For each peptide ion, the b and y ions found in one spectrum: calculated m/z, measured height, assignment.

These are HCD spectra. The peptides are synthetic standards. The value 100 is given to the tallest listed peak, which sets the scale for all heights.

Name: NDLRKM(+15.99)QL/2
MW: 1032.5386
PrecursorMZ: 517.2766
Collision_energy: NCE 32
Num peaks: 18
132.102 13 y_1
230.077 40 b_2
260.160 11 y_2
343.161 6 b_3
346.200 12 y_5(2+)
387.700 15 b_6(2+)
402.742 100 y_6(2+)
407.196 9 y_3
451.729 24 b_7(2+)
460.255 15 y_7(2+)
499.262 23 b_4
535.291 6 y_4
627.357 44 b_5
691.392 22 y_5
774.393 26 b_6
804.476 22 y_6
902.451 9 b_7
919.503 11 y_7

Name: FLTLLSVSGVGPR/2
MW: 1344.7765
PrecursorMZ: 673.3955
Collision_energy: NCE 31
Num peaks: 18
175.119 3 y_1
261.160 29 b_2
272.172 3 y_2
329.193 11 y_3
362.207 28 b_3
428.262 3 y_4
436.253 1 y_9(2+)
475.292 11 b_4
485.283 16 y_5
572.315 32 y_6
588.376 4 b_5
671.383 23 y_7
675.408 2 b_6
758.416 100 y_8
871.500 61 y_9
984.584 20 y_10
1085.631 36 y_11
1198.715 1 y_12

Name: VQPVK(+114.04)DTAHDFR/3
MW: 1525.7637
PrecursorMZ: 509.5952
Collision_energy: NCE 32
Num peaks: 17
175.119 5 y_1
228.134 31 b_2
287.640 7 y_4(2+)
322.187 68 y_2
323.159 1 y_5(2+)
373.683 2 y_6(2+)
431.196 3 y_7(2+)
437.214 11 y_3
552.265 30 y_8(2+)
574.273 15 y_4
601.799 19 y_9(2+)
645.310 10 y_5
650.326 100 y_10(2+)
746.358 18 y_6
861.385 32 y_7
1103.523 34 y_8
1202.591 7 y_9

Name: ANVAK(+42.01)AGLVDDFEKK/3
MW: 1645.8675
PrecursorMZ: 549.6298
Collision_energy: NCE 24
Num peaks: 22
147.113 2 y_1
186.087 32 b_2
275.208 3 y_2
285.156 10 b_3
356.193 2 b_4
391.190 1 y_6(2+)
440.724 3 y_7(2+)
525.777 5 y_9(2+)
526.298 4 b_5
551.319 1 y_4
561.295 18 y_10(2+)
646.348 51 y_11(2+)
654.357 2 b_7
666.346 2 y_5
681.867 100 y_12(2+)
731.401 78 y_13(2+)
767.441 2 b_8
781.373 8 y_6
788.422 9 y_14(2+)
880.441 6 y_7
1050.547 6 y_9
1121.584 7 y_10

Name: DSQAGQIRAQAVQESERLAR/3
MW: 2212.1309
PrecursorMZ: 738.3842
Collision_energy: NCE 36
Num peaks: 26
175.119 74 y_1
203.066 21 b_2
246.156 5 y_2
258.174 43 y_4(2+)
322.696 5 y_5(2+)
331.125 24 b_3
359.240 14 y_3
366.212 100 y_6(2+)
402.162 14 b_4
430.733 10 y_7(2+)
459.183 5 b_5
494.762 5 y_8(2+)
528.265 7 b_10(2+)
544.296 10 y_9(2+)
563.784 5 b_11(2+)
579.815 12 y_10(2+)
587.242 5 b_6
643.844 12 y_11(2+)
679.363 40 y_12(2+)
731.416 10 y_6
906.495 12 y_16(2+)
927.956 17 b_17(2+)
942.014 31 y_17(2+)
984.498 10 b_18(2+)
988.517 7 y_8
1020.017 21 b_19(2+)

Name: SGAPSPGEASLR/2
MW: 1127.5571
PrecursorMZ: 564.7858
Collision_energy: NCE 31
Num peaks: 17
145.061 21 b_2
175.119 5 y_1
216.098 14 b_3
288.203 2 y_2
313.151 3 b_4
365.198 94 y_7(2+)
375.235 3 y_3
400.183 4 b_5
408.714 12 y_8(2+)
446.272 9 y_4
457.241 57 y_9(2+)
492.759 6 y_10(2+)
575.315 5 y_5
632.336 13 y_6
729.389 100 y_7
816.421 29 y_8
913.474 48 y_9

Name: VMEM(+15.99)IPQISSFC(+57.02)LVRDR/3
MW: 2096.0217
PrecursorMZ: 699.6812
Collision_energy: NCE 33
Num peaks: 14
175.119 10 y_1
231.116 7 b_2
360.159 6 b_3
507.194 7 b_4
526.769 1 y_8(2+)
570.285 4 y_9(2+)
626.827 4 y_10(2+)
690.856 5 y_11(2+)
739.383 100 y_12(2+)
795.925 14 y_13(2+)
869.442 8 y_14(2+)
933.964 12 y_15(2+)
999.484 2 y_16(2+)
1139.563 1 y_9

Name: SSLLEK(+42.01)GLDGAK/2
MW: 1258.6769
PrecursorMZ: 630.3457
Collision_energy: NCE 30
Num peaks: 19
147.113 7 y_1
175.071 13 b_2
218.150 2 y_2
275.171 19 y_3
288.155 40 b_3
365.708 3 y_7(2+)
390.198 15 y_4
401.239 9 b_4
430.230 5 y_8(2+)
486.772 23 y_9(2+)
503.282 7 y_5
530.282 5 b_5
543.314 13 y_10(2+)
560.304 61 y_6
700.388 3 b_6
730.409 59 y_7
859.452 100 y_8
972.536 72 y_9
1085.620 12 y_10

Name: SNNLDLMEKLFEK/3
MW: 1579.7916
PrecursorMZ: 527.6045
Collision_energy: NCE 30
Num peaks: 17
147.113 42 y_1
202.082 92 b_2
276.155 19 y_2
316.125 8 b_3
423.224 33 y_3
462.747 38 y_7(2+)
519.289 69 y_8(2+)
536.308 29 y_4
576.802 90 y_9(2+)
633.344 65 y_10(2+)
664.403 23 y_5
690.366 100 y_11(2+)
747.387 19 y_12(2+)
793.445 44 y_6
924.486 46 y_7
1037.570 25 y_8
1152.597 35 y_9

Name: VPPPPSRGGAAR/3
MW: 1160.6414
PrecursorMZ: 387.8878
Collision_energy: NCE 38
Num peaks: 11
175.119 20 y_1
197.128 7 b_2
294.172 1 y_6(2+)
337.688 2 y_7(2+)
386.215 34 y_8(2+)
431.236 11 y_5
434.741 100 y_9(2+)
483.267 82 y_10(2+)
531.794 3 y_11(2+)
771.422 6 y_8
868.475 4 y_9

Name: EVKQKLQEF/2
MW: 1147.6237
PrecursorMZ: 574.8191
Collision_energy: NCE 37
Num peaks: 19
166.086 100 y_1
229.118 13 b_2
295.129 10 y_2
357.213 6 b_3
423.187 10 y_3
427.758 5 b_7(2+)
460.764 52 y_7(2+)
485.272 20 b_4
492.280 15 b_8(2+)
510.298 9 y_8(2+)
536.271 4 y_4
613.367 4 b_5
664.366 44 y_5
726.451 9 b_6
792.425 32 y_6
854.509 10 b_7
920.520 54 y_7
983.552 4 b_8
1019.588 2 y_8

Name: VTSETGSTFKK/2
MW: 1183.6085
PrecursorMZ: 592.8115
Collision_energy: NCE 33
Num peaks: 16
147.113 12 y_1
201.123 33 b_2
275.208 11 y_2
384.716 2 y_7(2+)
417.198 2 b_4
422.276 8 y_3
449.237 2 y_8(2+)
492.753 22 y_9(2+)
523.324 6 y_4
543.277 29 y_10(2+)
610.356 5 y_5
667.377 31 y_6
768.425 51 y_7
897.468 26 y_8
984.500 100 y_9
1085.547 30 y_10